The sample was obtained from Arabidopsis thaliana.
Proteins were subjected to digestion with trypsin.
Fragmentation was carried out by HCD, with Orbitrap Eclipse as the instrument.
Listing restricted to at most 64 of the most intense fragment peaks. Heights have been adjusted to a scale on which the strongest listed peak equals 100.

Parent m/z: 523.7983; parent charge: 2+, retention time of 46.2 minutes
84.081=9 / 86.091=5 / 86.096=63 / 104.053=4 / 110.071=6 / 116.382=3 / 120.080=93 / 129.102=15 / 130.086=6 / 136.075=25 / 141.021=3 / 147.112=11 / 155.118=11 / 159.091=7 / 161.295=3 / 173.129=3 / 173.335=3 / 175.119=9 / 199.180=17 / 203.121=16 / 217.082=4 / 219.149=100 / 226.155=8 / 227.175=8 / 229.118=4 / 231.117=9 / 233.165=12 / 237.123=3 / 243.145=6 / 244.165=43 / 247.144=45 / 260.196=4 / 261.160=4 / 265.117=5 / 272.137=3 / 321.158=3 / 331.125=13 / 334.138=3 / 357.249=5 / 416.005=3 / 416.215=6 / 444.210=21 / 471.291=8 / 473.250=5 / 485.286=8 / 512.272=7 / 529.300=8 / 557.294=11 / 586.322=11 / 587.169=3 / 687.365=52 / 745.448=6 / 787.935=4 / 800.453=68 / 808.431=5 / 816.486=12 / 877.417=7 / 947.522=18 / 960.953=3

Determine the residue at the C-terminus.
Lysine (K)

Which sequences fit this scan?
VFITDNLPK (99%)

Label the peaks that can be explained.
m/z 84.081: imm(K-NH3)
m/z 86.096: imm(L/I)
m/z 120.080: imm(F)
m/z 129.102: y1-H2O
m/z 130.086: y1-NH3
m/z 147.112: y1
m/z 217.082: internal TD
m/z 219.149: a2
m/z 226.155: y2-H2O
m/z 233.165: internal FI-CO
m/z 244.165: y2
m/z 247.144: b2
m/z 261.160: internal FI
m/z 331.125: internal TDN
m/z 357.249: y3
m/z 444.210: internal ITDN
m/z 471.291: y4
m/z 586.322: y5
m/z 687.365: y6
m/z 800.453: y7
m/z 947.522: y8

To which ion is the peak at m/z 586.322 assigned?
The ion observed at m/z 586.322 is y5. It represents the last 5 residues (DNLPK), charge 1+.

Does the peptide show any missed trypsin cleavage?
There are none.

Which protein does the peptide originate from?
Oxalate--CoA ligase (AAE3, Q9SMT7), residues 487 to 495; number of other genes with the same peptide: 2.